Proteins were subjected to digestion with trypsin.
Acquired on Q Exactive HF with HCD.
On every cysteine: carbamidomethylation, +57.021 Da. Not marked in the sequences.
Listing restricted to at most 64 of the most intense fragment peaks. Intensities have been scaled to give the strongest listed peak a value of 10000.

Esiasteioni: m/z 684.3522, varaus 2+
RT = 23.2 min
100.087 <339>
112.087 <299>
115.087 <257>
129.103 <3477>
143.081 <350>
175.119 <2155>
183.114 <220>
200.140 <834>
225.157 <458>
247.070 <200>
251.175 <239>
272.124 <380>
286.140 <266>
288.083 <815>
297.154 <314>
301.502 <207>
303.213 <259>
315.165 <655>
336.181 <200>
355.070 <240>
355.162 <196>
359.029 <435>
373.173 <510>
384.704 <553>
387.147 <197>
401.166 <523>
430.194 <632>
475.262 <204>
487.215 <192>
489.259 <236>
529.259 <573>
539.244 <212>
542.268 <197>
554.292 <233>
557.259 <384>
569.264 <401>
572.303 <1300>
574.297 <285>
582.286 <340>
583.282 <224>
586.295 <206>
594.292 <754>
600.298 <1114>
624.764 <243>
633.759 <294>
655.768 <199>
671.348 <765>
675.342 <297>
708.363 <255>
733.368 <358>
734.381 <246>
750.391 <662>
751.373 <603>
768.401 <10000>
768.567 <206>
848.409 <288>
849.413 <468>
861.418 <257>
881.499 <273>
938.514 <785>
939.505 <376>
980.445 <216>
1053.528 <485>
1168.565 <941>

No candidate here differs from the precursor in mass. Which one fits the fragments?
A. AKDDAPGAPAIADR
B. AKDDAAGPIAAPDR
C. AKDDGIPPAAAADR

Which one? C, AKDDGIPPAAAADR.

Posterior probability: 99%
Labelled peaks:
y8: 768.40
y1: 175.12
a6: 572.30
b6: 600.30
y12: 1168.57
b2: 200.14
internal DDG: 288.08
y10: 938.51
y7: 671.35
y8-H2O: 750.39
b3: 315.17
b4: 430.19
y8-NH3: 751.37
y8²⁺: 384.70
internal DDGI: 401.17
y11: 1053.53
y6-NH3: 557.26
internal AA: 143.08
b6-H2O: 582.29
b3-H2O: 297.15
Imm-R-NH3: 112.09
p-H2O²⁺: 675.34
b9-NH3: 848.41
y6: 574.30
y9: 881.50
internal DGI: 286.14
internal AA-CO: 115.09
b6-NH3: 583.28
b2-NH3: 183.11
y7²⁺: 336.18
b5: 487.22